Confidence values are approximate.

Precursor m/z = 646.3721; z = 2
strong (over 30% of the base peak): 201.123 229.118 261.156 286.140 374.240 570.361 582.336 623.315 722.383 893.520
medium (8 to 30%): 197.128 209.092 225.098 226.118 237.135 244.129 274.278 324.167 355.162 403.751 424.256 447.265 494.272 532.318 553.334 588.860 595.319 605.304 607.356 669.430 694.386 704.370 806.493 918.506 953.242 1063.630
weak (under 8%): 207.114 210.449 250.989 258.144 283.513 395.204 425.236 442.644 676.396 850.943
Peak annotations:
y(2)+	261.16
y(3)+	374.24
y(5)+	570.36
y(6)+	669.43
y(7)+	806.49
y(7)++	403.75
y(8)+	893.52
y(8)++	447.27
y(10)+	1063.63
y(10)++	532.32
y(11)++	588.86
b(2)+	229.12
b(3)+	286.14
b(6)+	623.32
b(7)+	722.38
b(9)+	918.51
y(2)-NH3+	244.13
y(5)-NH3+	553.33
b(6)-H2O+	605.30
b(7)-H2O+	704.37
a(2)+	201.12
a(3)+	258.14
a(6)+	595.32
a(7)+	694.39
int. VP	197.13
int. SH	225.10
int. HV	237.14
int. SHV	324.17
int. GLSH	395.20
int. PVLN	424.26
Proposed peptide: DLGLSHVPVLNK
Confidence in the match: 0.99
Mass error: +0.0 ppm
Share of listed intensity explained: 81%
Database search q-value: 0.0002
Source protein: Glutamine synthetase (glnA, Q8KCK4)
Species: Chlorobaculum tepidum
Specificity: one end was not made by the enzyme

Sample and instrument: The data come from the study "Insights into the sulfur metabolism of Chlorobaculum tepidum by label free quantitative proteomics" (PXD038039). The sample is from Chlorobaculum tepidum TLS. The sample: material: whole cell lysate; time: 40 hours post incubation. The protease here was trypsin. The fragments were produced by HCD.